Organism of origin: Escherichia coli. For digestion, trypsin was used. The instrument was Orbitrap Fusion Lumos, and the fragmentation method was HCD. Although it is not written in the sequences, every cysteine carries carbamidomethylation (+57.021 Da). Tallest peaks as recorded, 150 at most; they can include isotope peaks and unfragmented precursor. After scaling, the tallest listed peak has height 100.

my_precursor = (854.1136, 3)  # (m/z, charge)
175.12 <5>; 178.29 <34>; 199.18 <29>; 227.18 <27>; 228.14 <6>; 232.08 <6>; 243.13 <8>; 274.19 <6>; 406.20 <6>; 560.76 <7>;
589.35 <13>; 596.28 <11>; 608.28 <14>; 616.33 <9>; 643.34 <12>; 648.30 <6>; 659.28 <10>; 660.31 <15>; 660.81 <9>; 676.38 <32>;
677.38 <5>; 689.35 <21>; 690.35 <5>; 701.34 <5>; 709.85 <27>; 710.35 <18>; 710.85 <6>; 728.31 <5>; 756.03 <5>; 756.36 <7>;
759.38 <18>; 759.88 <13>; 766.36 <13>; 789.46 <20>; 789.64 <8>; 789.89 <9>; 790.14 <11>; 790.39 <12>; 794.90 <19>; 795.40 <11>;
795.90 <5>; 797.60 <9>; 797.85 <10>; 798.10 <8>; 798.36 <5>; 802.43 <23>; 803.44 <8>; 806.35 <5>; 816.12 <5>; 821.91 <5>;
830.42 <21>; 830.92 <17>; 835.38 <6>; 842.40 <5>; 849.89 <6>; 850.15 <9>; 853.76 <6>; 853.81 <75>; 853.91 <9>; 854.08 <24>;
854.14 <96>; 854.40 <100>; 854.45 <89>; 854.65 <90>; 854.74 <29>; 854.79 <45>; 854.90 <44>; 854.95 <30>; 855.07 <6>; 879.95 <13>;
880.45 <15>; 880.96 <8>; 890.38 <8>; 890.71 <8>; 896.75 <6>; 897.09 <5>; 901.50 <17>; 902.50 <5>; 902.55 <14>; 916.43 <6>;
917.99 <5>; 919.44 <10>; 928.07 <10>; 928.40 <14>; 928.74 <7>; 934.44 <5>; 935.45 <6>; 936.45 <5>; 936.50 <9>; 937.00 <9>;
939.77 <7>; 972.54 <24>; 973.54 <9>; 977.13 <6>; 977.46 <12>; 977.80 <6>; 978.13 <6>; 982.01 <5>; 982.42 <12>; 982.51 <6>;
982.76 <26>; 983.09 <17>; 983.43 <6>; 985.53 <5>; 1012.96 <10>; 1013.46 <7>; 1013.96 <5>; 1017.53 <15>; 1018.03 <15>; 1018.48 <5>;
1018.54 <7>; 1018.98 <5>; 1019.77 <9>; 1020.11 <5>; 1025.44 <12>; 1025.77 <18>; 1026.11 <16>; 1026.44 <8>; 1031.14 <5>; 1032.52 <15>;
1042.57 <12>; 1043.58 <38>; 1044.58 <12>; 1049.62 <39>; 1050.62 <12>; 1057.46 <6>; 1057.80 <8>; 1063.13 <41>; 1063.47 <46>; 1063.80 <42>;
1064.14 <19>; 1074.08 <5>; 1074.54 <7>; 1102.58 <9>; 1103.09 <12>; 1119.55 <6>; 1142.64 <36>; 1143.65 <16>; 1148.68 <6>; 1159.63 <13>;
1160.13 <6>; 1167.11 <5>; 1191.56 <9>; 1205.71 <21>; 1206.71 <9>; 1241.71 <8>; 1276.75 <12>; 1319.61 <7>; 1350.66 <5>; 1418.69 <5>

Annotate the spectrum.
y6: 689.35
y7: 802.43
y8: 901.50
y9: 972.54
y10: 1043.58
y11: 1142.64
y12: 1241.71
b5: 608.28
b8: 916.43
b10^2: 560.76
b11: 1191.56
b11^2: 596.28
b12: 1319.61
b12^2: 660.31
b13: 1418.69
b13^2: 709.85
b14^2: 759.38
b15^2: 794.90
b16^2: 830.42
b17^2: 879.95
b18^2: 936.50
y13-H2O^2: 676.38
b13-NH3^2: 701.34
b16-NH3^2: 821.91
b12^2 isotope: 660.81
y6 isotope: 690.35
b13^2 isotope: 710.35
b13^2 2nd isotope: 710.85
b14^2 isotope: 759.88
b15^2 isotope: 795.40
b15^2 2nd isotope: 795.90
y7 isotope: 803.44
b16^2 isotope: 830.92
b17^2 isotope: 880.45
b17^2 2nd isotope: 880.96
y8 isotope: 902.50
b18^2 isotope: 937.00
y9 isotope: 973.54
y10 isotope: 1044.58
y11 isotope: 1143.65

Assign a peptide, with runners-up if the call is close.
RNYSSPPNFGAQVVAAVLNDEALK, 98%

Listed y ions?
y6, y7, y8, y9, y10, y11 and y12.